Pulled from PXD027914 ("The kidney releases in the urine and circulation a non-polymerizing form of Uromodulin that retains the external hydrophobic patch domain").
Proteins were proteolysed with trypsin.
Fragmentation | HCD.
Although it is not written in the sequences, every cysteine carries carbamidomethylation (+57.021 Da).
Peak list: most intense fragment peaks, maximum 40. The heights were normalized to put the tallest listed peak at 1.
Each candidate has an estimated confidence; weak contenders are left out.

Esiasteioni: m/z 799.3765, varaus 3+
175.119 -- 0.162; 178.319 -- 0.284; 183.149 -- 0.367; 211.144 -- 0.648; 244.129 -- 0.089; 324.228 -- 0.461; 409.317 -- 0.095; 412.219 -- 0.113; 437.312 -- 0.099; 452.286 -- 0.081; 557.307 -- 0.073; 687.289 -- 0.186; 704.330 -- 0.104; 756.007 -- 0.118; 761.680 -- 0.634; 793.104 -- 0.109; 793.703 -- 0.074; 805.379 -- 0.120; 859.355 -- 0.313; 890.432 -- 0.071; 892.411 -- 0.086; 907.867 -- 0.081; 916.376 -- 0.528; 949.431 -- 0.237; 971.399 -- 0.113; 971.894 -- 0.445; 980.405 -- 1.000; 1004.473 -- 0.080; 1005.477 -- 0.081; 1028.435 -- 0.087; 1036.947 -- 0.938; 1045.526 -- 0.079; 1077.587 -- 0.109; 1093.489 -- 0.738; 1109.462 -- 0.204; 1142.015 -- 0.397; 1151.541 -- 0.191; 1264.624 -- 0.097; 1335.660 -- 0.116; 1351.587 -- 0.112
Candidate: IPLIQNGTADIECGSTTNNAER, carrying a sodium ion in place of a proton (+21.982 Da) at an undetermined site (45%); or IPLIQNGTADLECGSTTNNAER, carrying a sodium ion in place of a proton (+21.982 Da) at an undetermined site (45%)
These differ only by I and L, which have the same mass.
Fragment matches, assuming the first:
| m/z | ion |
|---|---|
| 175.12 | y1 |
| 183.15 | a2 |
| 211.14 | b2 |
| 324.23 | b3 |
| 409.32 | a4 |
| 437.31 | b4 |
| 452.29 | internal-PLIQ |
| 704.33 | y6 |
| 761.68 | y21^3+ |
| 793.70 | precursor-17^3+ |
| 805.38 | y7 |
| 859.36 | y16^2+ |
| 892.41 | y8 |
| 907.87 | y17-17^2+ |
| 916.38 | y17^2+ |
| 949.43 | y9 |
| 971.40 | y18-18^2+ |
| 971.89 | y18-17^2+ |
| 980.41 | y18^2+ |
| 1028.44 | y19-17^2+ |
| 1036.95 | y19^2+ |
| 1045.53 | b10 |
| 1093.49 | y20^2+ |
| 1109.46 | y10 |
| 1142.02 | y21^2+ |
| 1351.59 | y12 |